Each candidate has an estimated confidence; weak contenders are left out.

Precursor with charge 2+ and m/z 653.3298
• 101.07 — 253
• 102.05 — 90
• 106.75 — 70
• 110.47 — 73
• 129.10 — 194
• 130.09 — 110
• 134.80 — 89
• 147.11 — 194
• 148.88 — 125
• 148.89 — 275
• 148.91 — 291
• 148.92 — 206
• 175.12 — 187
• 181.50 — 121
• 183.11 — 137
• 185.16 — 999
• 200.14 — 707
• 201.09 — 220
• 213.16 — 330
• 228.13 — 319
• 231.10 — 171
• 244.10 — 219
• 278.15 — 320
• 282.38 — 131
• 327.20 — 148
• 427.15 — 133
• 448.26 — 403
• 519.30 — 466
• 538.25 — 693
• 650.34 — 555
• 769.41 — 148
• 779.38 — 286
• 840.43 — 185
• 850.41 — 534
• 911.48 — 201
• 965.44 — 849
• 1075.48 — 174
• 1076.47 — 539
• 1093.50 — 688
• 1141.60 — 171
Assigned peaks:
  147.11 y1
  278.15 y2
  448.26 y4
  519.30 y5
  650.34 y6
  779.38 y7
  850.41 y8
  965.44 y9
  1093.50 y10
  213.16 b2
  129.10 y1-H2O
  130.09 y1-NH3
  1076.47 y10-NH3
  538.25 y10-H2O(2+)
  185.16 a2
  200.14 int(VQ-CO)
  201.09 int(AE)
  228.13 int(VQ)
  244.10 int(QD)
  101.07 imm Q
  102.05 imm E
Top candidate: LVQDAEMAGIMK
Confidence: almost certain
Other contenders: none close
Mods: none
Chemical formula: C55H96N14O18S2
Calculated mass: 1304.6468 Da
Error: -1.4 ppm
Intensity explained: 75%
Cleavages seen: 9 of 11
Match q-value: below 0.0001
Protein: Sin3-associated polypeptide SAP18 (SAP18, S8F3I3)
Location: 461-472
Organism: Toxoplasma gondii
Neutral mass: 1304.645 Da

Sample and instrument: Sample source (organism): Toxoplasma gondii ME49. Conditions of this sample: strain: ME49; extract: in-gel tryptic digest. Digestion was done with trypsin. The instrument in this experiment was Orbitrap Eclipse.